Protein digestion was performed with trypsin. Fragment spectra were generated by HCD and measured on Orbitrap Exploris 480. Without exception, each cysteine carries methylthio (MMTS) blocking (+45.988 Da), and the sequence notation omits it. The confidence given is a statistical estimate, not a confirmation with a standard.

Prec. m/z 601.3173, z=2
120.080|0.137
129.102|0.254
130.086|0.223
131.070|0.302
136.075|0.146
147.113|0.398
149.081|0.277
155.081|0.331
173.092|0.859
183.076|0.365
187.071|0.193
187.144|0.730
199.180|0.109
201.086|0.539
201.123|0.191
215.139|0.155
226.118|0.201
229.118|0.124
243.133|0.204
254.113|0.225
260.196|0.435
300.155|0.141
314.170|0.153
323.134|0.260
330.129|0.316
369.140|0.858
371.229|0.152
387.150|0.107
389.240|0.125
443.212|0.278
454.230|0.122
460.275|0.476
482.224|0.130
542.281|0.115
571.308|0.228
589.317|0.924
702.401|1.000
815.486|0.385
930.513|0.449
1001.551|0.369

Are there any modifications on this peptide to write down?
No, there is none to report.

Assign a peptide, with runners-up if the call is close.
EAADLIEAEIK
Estimated probability: 99%

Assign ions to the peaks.
147.11 [y1], 260.20 [y2], 389.24 [y3], 460.28 [y4], 589.32 [y5], 702.40 [y6], 815.49 [y7], 930.51 [y8], 1001.55 [y9], 201.09 [b2], 387.15 [b4], 129.10 [y1-H2O], 130.09 [y1-NH3], 371.23 [y3-H2O], 571.31 [y5-H2O], 183.08 [b2-H2O], 254.11 [b3-H2O], 369.14 [b4-H2O], 482.22 [b5-H2O], 173.09 [a2], 187.07 [internal AD], 201.12 [internal DL-CO], 215.14 [internal IE-CO], 229.12 [internal DL], 243.13 [internal IE], 300.16 [internal ADL], 314.17 [internal IEA], 330.13 [internal EAE], 443.21 [internal IEAE]